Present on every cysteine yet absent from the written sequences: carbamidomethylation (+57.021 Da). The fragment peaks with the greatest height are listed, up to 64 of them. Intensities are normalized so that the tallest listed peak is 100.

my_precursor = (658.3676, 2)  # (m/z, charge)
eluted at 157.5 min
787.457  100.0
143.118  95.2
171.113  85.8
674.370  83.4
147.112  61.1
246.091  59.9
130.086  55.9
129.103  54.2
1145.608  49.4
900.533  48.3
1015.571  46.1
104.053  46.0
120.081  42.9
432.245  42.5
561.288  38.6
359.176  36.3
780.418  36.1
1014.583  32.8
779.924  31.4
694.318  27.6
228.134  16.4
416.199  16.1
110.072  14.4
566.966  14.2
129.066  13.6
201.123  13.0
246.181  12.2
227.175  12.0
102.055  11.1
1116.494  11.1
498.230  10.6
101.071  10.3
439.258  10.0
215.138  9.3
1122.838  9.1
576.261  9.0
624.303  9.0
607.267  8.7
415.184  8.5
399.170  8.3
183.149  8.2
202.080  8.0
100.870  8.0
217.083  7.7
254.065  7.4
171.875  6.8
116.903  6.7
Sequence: AVMNLLLEGEVK (99%)
Mods: none
Monoisotopic mass: 1314.7217 Da
Error: -0.8 ppm
Backbone bonds with an ion: 9 of 11
Protein match: Phosphorylase b kinase regulatory subunit beta (PHKB, Q93100)
Location: 1072-1083
Peak annotations:
| m/z | ion |
|---|---|
| 147.112 | y_1 |
| 246.181 | y_2 |
| 432.245 | y_4 |
| 561.288 | y_5 |
| 674.370 | y_6 |
| 787.457 | y_7 |
| 900.533 | y_8 |
| 1014.583 | y_9 |
| 171.113 | b_2 |
| 416.199 | b_4 |
| 129.103 | y_1-H2O |
| 130.086 | y_1-NH3 |
| 399.170 | b_4-NH3 |
| 143.118 | a_2 |
| 227.175 | LL internal |
| 228.134 | NL internal |
| 246.091 | MN internal |
| 359.176 | MNL internal |
| 415.184 | EGEV internal |
| 102.055 | immonium E |
| 104.053 | immonium M |

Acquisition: Species of origin: Homo sapiens. Sample details: method: Q Exactive, LC-MS/MS. Proteolytic enzyme: trypsin. Precursors were fragmented using HCD.